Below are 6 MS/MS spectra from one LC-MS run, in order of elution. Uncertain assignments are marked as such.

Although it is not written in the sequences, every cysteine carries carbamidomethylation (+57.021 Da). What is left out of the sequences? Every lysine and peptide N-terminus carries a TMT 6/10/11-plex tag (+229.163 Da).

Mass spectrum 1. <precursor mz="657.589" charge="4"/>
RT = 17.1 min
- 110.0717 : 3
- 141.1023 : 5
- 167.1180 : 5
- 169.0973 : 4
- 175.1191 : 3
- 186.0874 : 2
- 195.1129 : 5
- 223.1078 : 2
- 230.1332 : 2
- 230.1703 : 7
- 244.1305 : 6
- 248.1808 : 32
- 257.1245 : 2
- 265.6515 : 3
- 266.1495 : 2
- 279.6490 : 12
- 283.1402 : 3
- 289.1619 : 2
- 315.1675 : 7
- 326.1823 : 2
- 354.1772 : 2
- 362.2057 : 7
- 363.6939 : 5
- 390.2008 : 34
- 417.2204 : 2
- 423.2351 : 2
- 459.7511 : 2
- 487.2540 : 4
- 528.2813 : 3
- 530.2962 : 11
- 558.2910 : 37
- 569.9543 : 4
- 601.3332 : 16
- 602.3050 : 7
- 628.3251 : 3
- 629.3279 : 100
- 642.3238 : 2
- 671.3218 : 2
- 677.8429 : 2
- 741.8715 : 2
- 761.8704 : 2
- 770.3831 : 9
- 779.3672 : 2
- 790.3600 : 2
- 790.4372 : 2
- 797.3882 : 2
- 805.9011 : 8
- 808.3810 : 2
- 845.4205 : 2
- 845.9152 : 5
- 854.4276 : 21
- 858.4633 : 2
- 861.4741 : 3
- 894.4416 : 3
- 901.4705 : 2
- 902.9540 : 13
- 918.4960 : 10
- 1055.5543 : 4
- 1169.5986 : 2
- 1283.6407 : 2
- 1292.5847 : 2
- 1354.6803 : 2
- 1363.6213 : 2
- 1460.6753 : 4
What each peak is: no ion series assigned
Top candidate: no peptide assigned

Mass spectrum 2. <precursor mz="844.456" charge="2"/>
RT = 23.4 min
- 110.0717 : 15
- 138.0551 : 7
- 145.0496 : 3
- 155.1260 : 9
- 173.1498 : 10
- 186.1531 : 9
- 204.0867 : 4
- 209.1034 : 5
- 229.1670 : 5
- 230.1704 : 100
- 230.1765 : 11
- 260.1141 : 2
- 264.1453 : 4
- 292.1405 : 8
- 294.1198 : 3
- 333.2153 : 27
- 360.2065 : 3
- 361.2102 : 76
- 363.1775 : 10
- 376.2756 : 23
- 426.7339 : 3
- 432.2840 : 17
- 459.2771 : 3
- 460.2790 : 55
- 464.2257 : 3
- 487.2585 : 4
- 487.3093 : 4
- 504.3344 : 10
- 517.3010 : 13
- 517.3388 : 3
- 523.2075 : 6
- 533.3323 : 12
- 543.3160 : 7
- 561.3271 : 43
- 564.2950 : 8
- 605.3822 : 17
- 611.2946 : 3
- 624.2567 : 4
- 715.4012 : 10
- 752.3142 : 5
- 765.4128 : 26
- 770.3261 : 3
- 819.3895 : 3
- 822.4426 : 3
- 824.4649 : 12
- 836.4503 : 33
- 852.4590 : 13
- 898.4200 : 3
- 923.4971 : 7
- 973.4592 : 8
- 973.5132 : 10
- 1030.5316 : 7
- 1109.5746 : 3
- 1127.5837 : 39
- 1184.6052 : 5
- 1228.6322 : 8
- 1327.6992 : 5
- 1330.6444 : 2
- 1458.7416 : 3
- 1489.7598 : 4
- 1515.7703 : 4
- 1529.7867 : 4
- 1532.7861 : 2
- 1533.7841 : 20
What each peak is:
- Imm-H, 110.0717
- internal HA, 209.1034
- whole tag, 230.1704
- internal PGH, 292.1405
- a1, 333.2153
- b1, 361.2102
- internal PGHA, 363.1775
- y1, 376.2756
- b6^2, 426.7339
- a2, 432.2840
- b2, 460.2790
- y6^2, 487.2585
- y2-NH3, 487.3093
- y2, 504.3344
- internal PGHAC, 523.2075
- a3, 533.3323
- b3-H2O, 543.3160
- b3, 561.3271
- y8^2, 564.2950
- y3, 605.3822
- internal PGHACT, 624.2567
- b5, 715.4012
- y4, 765.4128
- a6, 824.4649
- y5, 836.4503
- b6, 852.4590
- b7, 923.4971
- y6, 973.5132
- y7, 1030.5316
- y8-H2O, 1109.5746
- y8, 1127.5837
- y9, 1228.6322
- y10, 1327.6992
Top candidate: MVTPGHACTQK
Estimated probability: 99%

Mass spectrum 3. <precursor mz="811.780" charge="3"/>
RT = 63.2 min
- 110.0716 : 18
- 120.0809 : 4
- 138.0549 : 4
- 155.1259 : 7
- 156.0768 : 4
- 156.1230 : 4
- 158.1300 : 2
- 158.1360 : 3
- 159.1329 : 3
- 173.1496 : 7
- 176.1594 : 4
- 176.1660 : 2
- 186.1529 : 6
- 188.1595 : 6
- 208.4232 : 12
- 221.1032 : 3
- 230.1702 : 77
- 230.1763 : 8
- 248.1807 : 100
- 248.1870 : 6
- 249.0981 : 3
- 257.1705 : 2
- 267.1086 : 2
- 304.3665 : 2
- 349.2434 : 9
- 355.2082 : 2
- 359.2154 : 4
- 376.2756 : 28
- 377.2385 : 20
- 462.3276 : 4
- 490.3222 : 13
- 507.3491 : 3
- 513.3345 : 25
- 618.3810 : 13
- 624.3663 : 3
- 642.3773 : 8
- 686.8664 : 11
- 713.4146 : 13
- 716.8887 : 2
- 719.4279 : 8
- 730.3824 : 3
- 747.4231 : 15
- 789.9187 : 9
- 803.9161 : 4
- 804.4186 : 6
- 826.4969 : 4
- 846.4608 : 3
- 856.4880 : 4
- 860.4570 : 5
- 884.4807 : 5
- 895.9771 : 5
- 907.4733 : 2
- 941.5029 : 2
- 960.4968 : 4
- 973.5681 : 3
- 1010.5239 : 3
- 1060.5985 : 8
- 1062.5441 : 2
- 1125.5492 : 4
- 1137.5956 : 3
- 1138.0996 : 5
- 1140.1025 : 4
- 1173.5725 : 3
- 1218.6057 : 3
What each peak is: no ion series assigned
Top candidate: no confident match

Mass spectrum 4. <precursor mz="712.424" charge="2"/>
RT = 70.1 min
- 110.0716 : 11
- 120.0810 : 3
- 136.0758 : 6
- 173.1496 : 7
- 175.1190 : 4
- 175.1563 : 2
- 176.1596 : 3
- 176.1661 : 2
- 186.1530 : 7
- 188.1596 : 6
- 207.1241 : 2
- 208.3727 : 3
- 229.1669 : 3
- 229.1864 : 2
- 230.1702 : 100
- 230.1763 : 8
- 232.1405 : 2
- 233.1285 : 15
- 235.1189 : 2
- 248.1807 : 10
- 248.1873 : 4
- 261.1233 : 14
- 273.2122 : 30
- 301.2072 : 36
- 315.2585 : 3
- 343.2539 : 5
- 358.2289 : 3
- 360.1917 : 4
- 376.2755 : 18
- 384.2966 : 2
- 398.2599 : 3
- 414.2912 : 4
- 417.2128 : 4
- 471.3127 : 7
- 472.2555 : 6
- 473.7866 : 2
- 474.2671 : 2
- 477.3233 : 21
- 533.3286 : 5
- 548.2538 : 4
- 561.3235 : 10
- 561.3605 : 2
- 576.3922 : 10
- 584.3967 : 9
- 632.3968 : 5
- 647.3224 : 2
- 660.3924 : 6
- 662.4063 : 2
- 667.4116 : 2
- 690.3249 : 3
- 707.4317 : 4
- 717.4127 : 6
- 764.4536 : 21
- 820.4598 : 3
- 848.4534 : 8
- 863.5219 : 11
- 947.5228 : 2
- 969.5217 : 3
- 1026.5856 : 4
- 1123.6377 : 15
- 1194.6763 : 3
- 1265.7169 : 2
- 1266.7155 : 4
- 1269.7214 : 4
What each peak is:
- Imm-Y, 136.0758
- whole tag, 230.1702
- internal PY-CO, 233.1285
- internal PY, 261.1233
- a1, 273.2122
- b1, 301.2072
- internal PYV, 360.1917
- y1, 376.2755
- b2, 398.2599
- internal PYVG, 417.2128
- y2, 477.3233
- a3, 533.3286
- internal PYVGM, 548.2538
- b3, 561.3235
- y3, 576.3922
- a4, 632.3968
- internal PYVGMV, 647.3224
- b4, 660.3924
- y4, 707.4317
- b5, 717.4127
- y5, 764.4536
- a6, 820.4598
- b6, 848.4534
- y6, 863.5219
- b7, 947.5228
- y7, 1026.5856
- y8, 1123.6377
Top candidate: APYVGMVTK
Estimated probability: 99%

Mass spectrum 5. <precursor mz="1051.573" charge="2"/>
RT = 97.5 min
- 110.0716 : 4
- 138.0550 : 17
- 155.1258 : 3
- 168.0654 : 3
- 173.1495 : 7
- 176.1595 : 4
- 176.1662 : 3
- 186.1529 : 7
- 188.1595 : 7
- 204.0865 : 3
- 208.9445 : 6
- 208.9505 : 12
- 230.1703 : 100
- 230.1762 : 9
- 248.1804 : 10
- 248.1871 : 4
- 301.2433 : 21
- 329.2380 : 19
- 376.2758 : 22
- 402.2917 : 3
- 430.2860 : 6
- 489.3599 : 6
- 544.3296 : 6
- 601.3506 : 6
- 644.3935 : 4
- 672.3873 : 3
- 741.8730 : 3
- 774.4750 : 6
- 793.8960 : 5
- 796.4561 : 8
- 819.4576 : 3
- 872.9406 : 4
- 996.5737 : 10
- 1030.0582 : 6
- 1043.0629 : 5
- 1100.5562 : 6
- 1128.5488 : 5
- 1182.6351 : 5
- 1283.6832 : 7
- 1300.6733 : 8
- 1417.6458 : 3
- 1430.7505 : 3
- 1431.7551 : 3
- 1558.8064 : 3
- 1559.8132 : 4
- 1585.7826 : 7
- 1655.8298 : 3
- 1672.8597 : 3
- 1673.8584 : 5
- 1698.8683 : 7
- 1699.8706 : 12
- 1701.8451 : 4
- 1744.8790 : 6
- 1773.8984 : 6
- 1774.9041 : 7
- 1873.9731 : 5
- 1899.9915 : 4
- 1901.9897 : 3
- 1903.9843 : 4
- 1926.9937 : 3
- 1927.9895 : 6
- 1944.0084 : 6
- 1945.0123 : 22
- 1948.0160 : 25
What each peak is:
- whole tag, 230.1703
- a1, 301.2433
- b1, 329.2380
- y1, 376.2758
- a2, 402.2917
- b2, 430.2860
- y2, 489.3599
- b3, 544.3296
- b4, 601.3506
- a5, 644.3935
- b5, 672.3873
- y5, 774.4750
- b6, 819.4576
- parent-NH3^2, 1043.0629
- a9, 1100.5562
- b9, 1128.5488
- y9, 1182.6351
- y10, 1283.6832
- y11, 1430.7505
- y11 isotope, 1431.7551
- y13, 1558.8064
- y13 isotope, 1559.8132
- y14-NH3, 1655.8298
- y14, 1672.8597
- y14 isotope, 1673.8584
- y15, 1773.8984
- y15 isotope, 1774.9041
Top candidate: VTNGAFTGEISPGMIK plus a sodium ion in place of a proton (+21.982 Da), site not determined
Estimated probability: 90%

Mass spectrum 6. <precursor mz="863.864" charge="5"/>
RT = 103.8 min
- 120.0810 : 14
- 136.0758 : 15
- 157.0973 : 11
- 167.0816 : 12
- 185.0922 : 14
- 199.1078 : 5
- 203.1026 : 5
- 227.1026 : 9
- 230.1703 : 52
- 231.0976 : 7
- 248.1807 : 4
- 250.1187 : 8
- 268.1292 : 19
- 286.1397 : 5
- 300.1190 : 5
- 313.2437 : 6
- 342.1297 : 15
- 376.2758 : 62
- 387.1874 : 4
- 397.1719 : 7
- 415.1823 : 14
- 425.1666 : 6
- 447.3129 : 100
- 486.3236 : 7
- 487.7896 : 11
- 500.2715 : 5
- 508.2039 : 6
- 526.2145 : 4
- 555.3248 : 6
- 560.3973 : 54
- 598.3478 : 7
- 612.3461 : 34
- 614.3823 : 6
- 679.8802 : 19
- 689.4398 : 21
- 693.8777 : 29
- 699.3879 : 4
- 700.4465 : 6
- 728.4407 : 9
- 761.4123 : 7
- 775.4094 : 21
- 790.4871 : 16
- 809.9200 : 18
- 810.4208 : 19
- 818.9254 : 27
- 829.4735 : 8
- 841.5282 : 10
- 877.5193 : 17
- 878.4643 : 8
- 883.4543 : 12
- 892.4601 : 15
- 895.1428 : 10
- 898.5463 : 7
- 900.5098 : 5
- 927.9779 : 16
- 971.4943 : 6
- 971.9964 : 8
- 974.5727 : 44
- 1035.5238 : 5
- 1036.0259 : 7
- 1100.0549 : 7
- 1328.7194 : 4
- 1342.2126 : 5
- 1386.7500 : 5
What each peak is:
- Imm-F, 120.0810
- Imm-Y, 136.0758
- internal PS-CO, 157.0973
- internal PS-H2O, 167.0816
- internal PS, 185.0922
- internal PE-CO, 199.1078
- internal TT, 203.1026
- internal PE, 227.1026
- whole tag, 230.1703
- internal TE, 231.0976
- internal PST-H2O, 268.1292
- internal PST, 286.1397
- internal PED, 342.1297
- y1, 376.2758
- internal PSTE, 415.1823
- y2, 447.3129
- internal QK, 486.3236
- y7^2, 487.7896
- b8^2, 555.3248
- y3, 560.3973
- b9^2, 612.3461
- internal QQK, 614.3823
- y4, 689.4398
- b10^2, 693.8777
- internal KPED, 699.3879
- a4, 700.4465
- b4, 728.4407
- b11^2, 775.4094
- y5, 790.4871
- b12-H2O^2, 809.9200
- b12-H2O^2 isotope, 810.4208
- b12^2, 818.9254
- b5, 841.5282
- y6, 877.5193
- b13-H2O^2, 883.4543
- b13^2, 892.4601
- b19^3, 895.1428
- b6, 898.5463
- b14^2, 927.9779
- b15^2, 971.4943
- b15^2 isotope, 971.9964
- y7, 974.5727
- b16^2, 1035.5238
- b16^2 isotope, 1036.0259
- b19^2, 1342.2126
- b10, 1386.7500
Top candidate: RGWVLGPNNYYSFASQQQKPEDTTIPSTELAK with an M+2 precursor
Estimated probability: 98%

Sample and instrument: The sample is from Homo sapiens. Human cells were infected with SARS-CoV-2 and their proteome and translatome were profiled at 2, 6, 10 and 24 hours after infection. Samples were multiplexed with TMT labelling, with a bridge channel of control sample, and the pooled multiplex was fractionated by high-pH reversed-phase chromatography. Conditions of this sample: run type: fraction series; material: cells; fraction: 6. Protease used: trypsin. Mass spectrometer: Q Exactive HF. Fragmentation method: HCD.